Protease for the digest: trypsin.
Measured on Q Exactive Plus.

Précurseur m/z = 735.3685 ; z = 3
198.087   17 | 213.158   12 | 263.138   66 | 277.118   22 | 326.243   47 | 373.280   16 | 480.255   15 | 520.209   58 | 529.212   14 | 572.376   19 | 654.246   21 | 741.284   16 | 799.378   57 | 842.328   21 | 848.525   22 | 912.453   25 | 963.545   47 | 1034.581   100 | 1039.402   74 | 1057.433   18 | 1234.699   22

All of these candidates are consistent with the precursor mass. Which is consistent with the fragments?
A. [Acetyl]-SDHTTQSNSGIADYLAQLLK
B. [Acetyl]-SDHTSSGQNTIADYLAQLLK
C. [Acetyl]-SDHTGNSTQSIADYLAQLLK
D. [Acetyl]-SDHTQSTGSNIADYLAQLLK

(C)
Matched b and y ions: 7 for A, 8 for B, 11 for C and 7 for D.

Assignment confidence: confident
Peak identities: 1034.58: y9; 1039.40: b10-H2O; 520.21: b10-H2O^2; 963.55: y8; 1234.70: y11; 848.53: y7; 654.25: b6; 842.33: b8; 572.38: y5; 1057.43: b10; 373.28: y3; 741.28: b7; 529.21: b10^2